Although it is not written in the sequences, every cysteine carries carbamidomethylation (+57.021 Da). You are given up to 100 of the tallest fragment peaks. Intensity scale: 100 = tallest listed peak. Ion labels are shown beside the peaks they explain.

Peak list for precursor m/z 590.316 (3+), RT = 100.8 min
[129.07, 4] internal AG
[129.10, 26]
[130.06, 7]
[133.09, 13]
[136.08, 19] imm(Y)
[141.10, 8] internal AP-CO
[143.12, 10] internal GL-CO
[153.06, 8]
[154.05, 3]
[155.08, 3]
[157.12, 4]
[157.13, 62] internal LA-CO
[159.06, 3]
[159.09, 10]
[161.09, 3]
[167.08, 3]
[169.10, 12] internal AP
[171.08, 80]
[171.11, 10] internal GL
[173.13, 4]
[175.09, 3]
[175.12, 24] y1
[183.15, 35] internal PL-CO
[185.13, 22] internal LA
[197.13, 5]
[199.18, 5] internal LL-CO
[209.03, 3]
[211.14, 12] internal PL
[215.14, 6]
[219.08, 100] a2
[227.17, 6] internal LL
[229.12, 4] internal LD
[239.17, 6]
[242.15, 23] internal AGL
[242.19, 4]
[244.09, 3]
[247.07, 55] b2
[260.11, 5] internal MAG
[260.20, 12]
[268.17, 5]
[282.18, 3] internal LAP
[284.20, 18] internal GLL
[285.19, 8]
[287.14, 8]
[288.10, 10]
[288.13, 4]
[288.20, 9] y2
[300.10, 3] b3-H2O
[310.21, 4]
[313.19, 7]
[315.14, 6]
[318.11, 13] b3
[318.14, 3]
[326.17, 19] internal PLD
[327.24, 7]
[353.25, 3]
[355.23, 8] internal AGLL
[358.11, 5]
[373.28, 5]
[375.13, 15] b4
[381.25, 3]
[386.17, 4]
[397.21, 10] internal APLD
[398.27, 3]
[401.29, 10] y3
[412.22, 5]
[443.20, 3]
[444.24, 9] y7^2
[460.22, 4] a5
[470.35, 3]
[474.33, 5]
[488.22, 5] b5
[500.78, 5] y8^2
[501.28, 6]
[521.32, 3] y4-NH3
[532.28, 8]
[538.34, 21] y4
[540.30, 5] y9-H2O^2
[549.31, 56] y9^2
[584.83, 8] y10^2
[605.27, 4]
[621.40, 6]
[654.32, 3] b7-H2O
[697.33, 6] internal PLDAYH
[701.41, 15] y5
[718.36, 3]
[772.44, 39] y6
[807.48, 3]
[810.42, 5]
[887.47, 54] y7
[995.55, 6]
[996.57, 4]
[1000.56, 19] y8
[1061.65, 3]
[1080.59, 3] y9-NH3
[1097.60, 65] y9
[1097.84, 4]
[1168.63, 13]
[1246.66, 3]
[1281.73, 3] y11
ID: DMAGLLAPLDAYHLIR
Confidence in the match: 0.99
Elemental formula: C80H129N21O22S
Monoisotopic mass: 1767.9342 Da
Source protein: Pyruvate carboxylase subunit B (pycB, A0A0K2G978)
Protein positions: 216-231
Neutral mass: 1767.926 Da
Residues the ladder does not order: D1-M2

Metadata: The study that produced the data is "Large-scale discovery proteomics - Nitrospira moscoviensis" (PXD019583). Taxon: Nitrospira moscoviensis. The sample: run type: fraction series; strain: M-1; genome: NZ_CP011801.1; material: cells; medium: NOB mineral salts medium with nitrite; setting: membrane bioreactor, steady state; extract: soluble protein fraction, high pH reversed-phase fractionated; fraction: high pH fraction 8. Proteolysis: trypsin. Tandem mass spectra were obtained on Q Exactive.